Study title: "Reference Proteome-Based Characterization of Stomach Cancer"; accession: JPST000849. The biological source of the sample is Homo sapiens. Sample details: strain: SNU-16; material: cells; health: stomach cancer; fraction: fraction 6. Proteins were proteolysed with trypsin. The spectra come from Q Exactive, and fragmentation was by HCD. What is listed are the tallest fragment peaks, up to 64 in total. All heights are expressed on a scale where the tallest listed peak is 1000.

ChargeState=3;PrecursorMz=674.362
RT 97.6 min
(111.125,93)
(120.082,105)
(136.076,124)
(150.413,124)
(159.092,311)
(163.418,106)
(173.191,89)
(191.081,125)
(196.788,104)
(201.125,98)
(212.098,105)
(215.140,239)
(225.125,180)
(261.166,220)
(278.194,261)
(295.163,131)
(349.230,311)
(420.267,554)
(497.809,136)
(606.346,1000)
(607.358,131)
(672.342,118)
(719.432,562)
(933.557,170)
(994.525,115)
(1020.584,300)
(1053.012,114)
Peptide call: ELDSGLAESVSTLIWAAPR[Label:13C(6)]
P(correct): 90%
Could also be: none
Modified residues: a heavy SILAC label on R19
Explained intensity: 72%
Cleavages seen: 7 of 18
Protein: IST1 homolog (IST1, P53990)
Protein positions: 91-109
Organism: Homo sapiens
Ions assigned:
- 606.346: y(5)
- 719.432: y(6)
- 420.267: y(4)
- 349.230: y(3)
- 159.092: imm. W
- 1020.584: y(9)
- 278.194: y(2)
- 215.140: a(2)
- 261.166: y(2)-NH3
- 225.125: b(2)-H2O
- 933.557: y(8)
- 295.163: y(5)-NH3(2+)